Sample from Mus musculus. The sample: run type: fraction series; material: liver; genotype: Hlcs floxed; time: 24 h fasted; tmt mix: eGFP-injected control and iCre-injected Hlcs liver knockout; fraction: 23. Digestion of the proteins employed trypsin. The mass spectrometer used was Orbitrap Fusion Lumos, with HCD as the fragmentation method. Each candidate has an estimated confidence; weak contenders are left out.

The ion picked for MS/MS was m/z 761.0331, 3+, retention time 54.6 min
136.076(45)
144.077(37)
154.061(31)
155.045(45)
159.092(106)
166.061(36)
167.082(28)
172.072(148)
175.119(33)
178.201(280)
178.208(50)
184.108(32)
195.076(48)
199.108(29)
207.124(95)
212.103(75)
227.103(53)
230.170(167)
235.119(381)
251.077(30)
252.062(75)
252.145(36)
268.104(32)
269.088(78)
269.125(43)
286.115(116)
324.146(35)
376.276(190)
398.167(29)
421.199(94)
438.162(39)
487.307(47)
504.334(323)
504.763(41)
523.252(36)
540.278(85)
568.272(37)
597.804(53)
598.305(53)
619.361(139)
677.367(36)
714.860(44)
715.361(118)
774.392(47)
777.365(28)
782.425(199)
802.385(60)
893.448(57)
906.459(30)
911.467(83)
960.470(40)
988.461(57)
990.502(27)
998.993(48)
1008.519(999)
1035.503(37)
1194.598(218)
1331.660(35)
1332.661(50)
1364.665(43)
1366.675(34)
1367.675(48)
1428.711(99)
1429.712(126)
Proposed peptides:
1. NGNPNGEGLPHWPEYDQK(tmt), probability 99%
PTMs: a TMT 6/10/11-plex tag on K18; Calculated monoisotopic mass: 2280.0762 Da; Intensity explained: 76%; Backbone bonds with an ion: 11 of 17; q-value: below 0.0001; Protein: Liver carboxylesterase 1 (Ces1, Q8VCC2); Location: 504-521; Observed mass: 2280.077 Da; Order taken from the database: N1-G2, P4-L9
Ions assigned:
136.076(45) imm Y
144.077(37) a2+
154.061(31) b2-H2O+
155.045(45) b2-NH3+
159.092(106) imm W
166.061(36) none
167.082(28) none
172.072(148) b2+
175.119(33) none
178.201(280) none
178.208(50) none
184.108(32) NP-CO internal
195.076(48) none
199.108(29) PE-CO internal
207.124(95) PH-CO internal
212.103(75) NP internal
227.103(53) PE internal
230.170(167) tag ion
235.119(381) PH internal
251.077(30) none
252.062(75) none
252.145(36) none
268.104(32) b3-H2O+
269.088(78) b3-NH3+
269.125(43) GNP internal
286.115(116) b3+
324.146(35) HW internal
376.276(190) y1+
398.167(29) PNGE internal
421.199(94) PHW internal
438.162(39) none
487.307(47) y2-NH3+
504.334(323) y2+
504.763(41) y6++
523.252(36) none
540.278(85) none
568.272(37) PNGEGL internal
597.804(53) y7++
598.305(53) y7++ iso1
619.361(139) y3+
677.367(36) none
714.860(44) y9++
715.361(118) none
774.392(47) none
777.365(28) none
782.425(199) y4+
802.385(60) none
893.448(57) y5-H2O+
906.459(30) none
911.467(83) y5+
960.470(40) none
988.461(57) none
990.502(27) y6-H2O+
998.993(48) none
1008.519(999) y6+
1035.503(37) none
1194.598(218) y7+
1331.660(35) y8+
1332.661(50) y8+ iso1
1364.665(43) none
1366.675(34) none
1367.675(48) none
1428.711(99) y9+
1429.712(126) y9+ iso1